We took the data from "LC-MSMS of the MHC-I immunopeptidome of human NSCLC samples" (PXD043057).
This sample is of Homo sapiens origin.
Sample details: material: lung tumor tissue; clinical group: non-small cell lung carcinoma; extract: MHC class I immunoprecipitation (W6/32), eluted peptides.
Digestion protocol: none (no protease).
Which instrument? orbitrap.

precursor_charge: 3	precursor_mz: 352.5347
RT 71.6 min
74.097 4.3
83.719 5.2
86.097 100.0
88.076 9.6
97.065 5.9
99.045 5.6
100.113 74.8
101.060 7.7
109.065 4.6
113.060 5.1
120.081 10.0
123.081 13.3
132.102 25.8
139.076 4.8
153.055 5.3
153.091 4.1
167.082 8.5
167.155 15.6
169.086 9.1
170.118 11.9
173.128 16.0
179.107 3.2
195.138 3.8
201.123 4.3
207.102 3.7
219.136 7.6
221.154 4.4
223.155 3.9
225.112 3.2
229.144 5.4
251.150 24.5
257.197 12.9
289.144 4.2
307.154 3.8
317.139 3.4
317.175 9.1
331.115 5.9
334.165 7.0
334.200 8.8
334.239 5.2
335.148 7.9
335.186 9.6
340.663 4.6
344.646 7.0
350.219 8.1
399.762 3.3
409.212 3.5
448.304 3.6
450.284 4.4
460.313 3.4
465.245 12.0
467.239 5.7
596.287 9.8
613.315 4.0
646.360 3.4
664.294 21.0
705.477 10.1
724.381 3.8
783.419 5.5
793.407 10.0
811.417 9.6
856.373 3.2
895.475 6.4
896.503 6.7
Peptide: LHVDMKSLL
Confidence: almost certain
Mods: none | Calculated monoisotopic mass: 1054.5845 Da | Error: -2.1 ppm | Backbone bonds with an ion: 7 of 8 | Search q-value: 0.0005 | Taxon: Homo sapiens | Order not fixed by the main ion series: L1-H2
Peak assignments:
| m/z | ion |
|---|---|
| 86.097 | immonium L/I |
| 132.102 | y1 |
| 223.155 | a2 |
| 251.150 | b2 |
| 350.219 | b3 |
| 460.313 | y4 |
| 465.245 | b4 |
| 596.287 | b5 |
| 724.381 | b6 |
| 783.419 | a7 |
| 793.407 | b7-H2O |
| 811.417 | b7 |